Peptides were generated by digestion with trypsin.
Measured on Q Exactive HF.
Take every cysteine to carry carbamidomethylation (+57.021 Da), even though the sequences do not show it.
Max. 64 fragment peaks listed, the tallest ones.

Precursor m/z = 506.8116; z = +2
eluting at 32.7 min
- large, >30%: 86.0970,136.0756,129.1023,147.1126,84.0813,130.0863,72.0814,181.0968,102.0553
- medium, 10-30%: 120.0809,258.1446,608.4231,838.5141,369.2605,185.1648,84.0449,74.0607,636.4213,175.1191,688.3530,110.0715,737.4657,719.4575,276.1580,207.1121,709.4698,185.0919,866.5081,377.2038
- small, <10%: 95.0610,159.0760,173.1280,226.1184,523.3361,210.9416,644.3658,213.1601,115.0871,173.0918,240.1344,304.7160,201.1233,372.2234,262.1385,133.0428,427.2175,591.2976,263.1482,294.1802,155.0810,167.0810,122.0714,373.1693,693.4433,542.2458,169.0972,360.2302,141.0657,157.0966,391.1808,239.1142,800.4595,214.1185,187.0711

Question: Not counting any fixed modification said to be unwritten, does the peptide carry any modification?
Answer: No.

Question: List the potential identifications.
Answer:
#1 LVRPGITEK (confidence 99%)

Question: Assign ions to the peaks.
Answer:
mz,ion
72.0814,immonium V
74.0607,immonium T
84.0449,immonium E-H2O
84.0813,immonium K-NH3
86.0970,immonium L/I
102.0553,immonium E
129.1023,y1-H2O
130.0863,y1-NH3
147.1126,y1
185.1648,a2
213.1601,b2
258.1446,y2-H2O
276.1580,y2
360.2302,b7-H2O²⁺
369.2605,b3
377.2038,y3
523.3361,b5
608.4231,a6
636.4213,b6
644.3658,y6
709.4698,a7
719.4575,b7-H2O
737.4657,b7
800.4595,y7
838.5141,a8
866.5081,b8

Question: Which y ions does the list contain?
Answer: y1, y2, y3, y6 and y7.